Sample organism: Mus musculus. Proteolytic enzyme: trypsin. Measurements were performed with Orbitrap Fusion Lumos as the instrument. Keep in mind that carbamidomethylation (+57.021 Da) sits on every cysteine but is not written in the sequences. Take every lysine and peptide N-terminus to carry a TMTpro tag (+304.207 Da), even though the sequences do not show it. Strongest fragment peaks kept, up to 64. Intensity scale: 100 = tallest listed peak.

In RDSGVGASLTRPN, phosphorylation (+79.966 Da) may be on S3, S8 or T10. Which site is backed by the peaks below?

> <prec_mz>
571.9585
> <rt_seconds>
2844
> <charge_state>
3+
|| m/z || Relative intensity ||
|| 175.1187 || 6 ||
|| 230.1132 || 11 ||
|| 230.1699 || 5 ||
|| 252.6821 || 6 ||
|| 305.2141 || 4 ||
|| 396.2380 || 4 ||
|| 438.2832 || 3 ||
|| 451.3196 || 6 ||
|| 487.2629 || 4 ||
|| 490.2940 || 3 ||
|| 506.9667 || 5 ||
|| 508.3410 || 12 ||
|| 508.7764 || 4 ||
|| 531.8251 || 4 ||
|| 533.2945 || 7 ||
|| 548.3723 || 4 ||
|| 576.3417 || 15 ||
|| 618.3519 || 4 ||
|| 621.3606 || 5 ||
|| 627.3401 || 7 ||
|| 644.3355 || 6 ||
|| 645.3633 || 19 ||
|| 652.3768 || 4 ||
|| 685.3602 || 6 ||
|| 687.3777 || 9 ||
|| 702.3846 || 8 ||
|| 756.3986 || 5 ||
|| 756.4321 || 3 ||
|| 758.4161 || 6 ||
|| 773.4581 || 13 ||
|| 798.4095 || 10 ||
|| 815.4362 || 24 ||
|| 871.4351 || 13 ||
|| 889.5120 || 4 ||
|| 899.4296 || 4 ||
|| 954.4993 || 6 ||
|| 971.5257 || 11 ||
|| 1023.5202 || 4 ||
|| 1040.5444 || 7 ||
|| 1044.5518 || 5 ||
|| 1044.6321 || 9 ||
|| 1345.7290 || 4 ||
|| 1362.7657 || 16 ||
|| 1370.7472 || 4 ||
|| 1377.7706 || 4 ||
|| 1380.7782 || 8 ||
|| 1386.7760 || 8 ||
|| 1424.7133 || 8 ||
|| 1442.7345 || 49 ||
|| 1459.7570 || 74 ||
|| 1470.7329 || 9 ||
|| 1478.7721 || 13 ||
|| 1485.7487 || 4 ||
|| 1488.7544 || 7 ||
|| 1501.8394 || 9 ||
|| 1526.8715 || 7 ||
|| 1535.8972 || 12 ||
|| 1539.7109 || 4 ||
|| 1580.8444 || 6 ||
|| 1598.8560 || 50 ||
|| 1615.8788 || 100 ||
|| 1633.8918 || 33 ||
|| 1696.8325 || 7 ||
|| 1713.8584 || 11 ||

Modification site S3, peptide RDS(ph)GVGASLTRPN. With the modification on S3 there is a fit to y6 at 687.3777, y8 at 815.4362 and y10 at 971.5257; with it on S8 there is not. Judged by y6 at 687.3777, y8 at 815.4362 and y10 at 971.5257, the fit is to S3 and not to T10.

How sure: almost certain
Fragment assignments: 230.1132 [y2]; 487.2629 [y4]; 687.3777 [y6]; 758.4161 [y7]; 815.4362 [y8]; 971.5257 [y10]; 576.3417 [b2]; 899.4296 [b5]; 798.4095 [y8-NH3]; 954.4993 [y10-NH3]; 1040.5444 [y11-H3PO4]; 645.3633 [b3-H3PO4]; 702.3846 [b4-H3PO4]; 508.7764 [b8-H3PO4++]; 1386.7760 [b11-H3PO4]; 871.4351 [a5]; 1713.8584 [precursor]; 305.2141 [whole tag]